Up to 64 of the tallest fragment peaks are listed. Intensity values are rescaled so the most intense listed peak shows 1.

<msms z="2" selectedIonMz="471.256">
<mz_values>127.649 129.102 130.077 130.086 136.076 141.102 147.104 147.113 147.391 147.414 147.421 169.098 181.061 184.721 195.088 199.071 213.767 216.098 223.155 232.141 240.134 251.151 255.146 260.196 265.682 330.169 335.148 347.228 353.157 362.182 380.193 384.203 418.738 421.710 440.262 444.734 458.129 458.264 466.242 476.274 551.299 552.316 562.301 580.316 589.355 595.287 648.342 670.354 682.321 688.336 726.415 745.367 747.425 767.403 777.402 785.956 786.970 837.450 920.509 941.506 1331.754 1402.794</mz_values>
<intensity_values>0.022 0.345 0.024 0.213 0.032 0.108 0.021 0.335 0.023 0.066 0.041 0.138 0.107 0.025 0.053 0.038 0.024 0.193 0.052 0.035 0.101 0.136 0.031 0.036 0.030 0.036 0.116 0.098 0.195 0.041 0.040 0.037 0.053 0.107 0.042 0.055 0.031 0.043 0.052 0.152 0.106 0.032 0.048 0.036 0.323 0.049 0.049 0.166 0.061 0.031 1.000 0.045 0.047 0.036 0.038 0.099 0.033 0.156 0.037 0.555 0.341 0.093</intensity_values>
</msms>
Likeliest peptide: SQHLESLK (confidence 0.99)
PTMs: none
Intensity explained: 65%
Backbone bonds with an ion: 6 of 7
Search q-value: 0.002
Taxon: Trichoplusia ni
Cleavage: one end was not made by the enzyme
Peak annotations:
| m/z | ion |
|---|---|
| 129.102 | y(1)-H2O |
| 130.086 | y(1)-NH3 |
| 147.113 | y(1) |
| 199.071 | b(2)-NH3 |
| 216.098 | b(2) |
| 223.155 | internal HL-CO |
| 251.151 | internal HL |
| 260.196 | y(2) |
| 330.169 | internal LES |
| 335.148 | b(3)-H2O |
| 347.228 | y(3) |
| 353.157 | b(3) |
| 362.182 | internal HLE-H2O |
| 380.193 | internal HLE |
| 418.738 | y(7)-H2O++ |
| 458.264 | y(4)-H2O |
| 466.242 | b(4) |
| 476.274 | y(4) |
| 589.355 | y(5) |
| 595.287 | b(5) |
| 682.321 | b(6) |
| 726.415 | y(6) |
| 777.402 | b(7)-H2O |
| 837.450 | y(7)-NH3 |
| 941.506 | prec |

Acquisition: Species in the dataset: Spodoptera frugiperda and Trichoplusia ni. Sample conditions: strain: High Five; material: cells; extract: tryptic peptides, high pH reversed-phase prefractionated; method: MaxQuant Andromeda peak list, HCD FTMS. The enzyme used for digestion was trypsin. The peak lists were processed by MaxQuant, which moves fragments of known charge to their 1+ m/z.